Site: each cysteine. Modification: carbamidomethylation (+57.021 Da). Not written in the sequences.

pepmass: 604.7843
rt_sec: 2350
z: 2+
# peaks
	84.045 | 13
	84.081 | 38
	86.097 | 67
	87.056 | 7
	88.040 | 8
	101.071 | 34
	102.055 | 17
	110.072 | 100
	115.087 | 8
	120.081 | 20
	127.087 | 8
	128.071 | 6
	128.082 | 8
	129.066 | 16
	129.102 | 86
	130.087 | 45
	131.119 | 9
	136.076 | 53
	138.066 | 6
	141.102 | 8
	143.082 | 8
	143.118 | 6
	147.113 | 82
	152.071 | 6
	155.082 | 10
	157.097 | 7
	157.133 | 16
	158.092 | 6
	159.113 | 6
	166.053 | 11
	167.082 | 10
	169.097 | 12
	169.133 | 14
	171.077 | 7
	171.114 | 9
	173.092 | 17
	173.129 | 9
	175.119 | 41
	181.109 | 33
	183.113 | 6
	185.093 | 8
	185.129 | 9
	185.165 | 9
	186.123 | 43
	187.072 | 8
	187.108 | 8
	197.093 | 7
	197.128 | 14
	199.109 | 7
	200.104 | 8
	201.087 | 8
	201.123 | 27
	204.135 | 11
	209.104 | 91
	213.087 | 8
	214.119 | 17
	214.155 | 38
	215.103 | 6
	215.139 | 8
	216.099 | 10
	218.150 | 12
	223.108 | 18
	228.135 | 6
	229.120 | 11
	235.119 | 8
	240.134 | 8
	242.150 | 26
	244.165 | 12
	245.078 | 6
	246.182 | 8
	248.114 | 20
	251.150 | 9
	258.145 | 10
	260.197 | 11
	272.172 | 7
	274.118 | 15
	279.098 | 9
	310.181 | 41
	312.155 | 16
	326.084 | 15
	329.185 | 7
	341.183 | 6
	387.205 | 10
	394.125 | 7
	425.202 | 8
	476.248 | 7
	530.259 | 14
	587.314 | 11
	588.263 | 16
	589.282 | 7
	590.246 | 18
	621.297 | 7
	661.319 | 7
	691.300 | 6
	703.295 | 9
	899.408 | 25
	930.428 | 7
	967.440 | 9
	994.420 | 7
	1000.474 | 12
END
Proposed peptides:
  HATPVDYDYK: very high
Modified residues: none
Precursor error: +2.6 ppm
Backbone bonds with an ion: 7 of 9
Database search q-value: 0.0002
Residues whose order the peaks leave open: H1-A2, P4-V5
Explained peaks:
84.081: imm. K-NH3
88.040: imm. D
110.072: imm. H
129.102: y1-H2O
130.087: y1-NH3
136.076: imm. Y
147.113: y1
181.109: a2
209.104: b2
310.181: y2
312.155: int(PVD)
394.125: int(DYD)
425.202: y3
588.263: y4
590.246: int(PVDYD)
621.297: b6
703.295: y5
899.408: y7
1000.474: y8

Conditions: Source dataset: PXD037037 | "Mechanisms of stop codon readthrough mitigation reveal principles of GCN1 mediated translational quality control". Organisms in this study: Caenorhabditis elegans and Homo sapiens. Worm lysates were used for GFP-Trap or UV-crosslinked biotinylated-probe mRNA pull-down. Bound proteins were digested on-bead with the iST kit (trypsin) and measured label-free on a Q Exactive HF. The sample was digested using trypsin. Spectra were acquired by HCD fragmentation; the instrument was Q Exactive HF.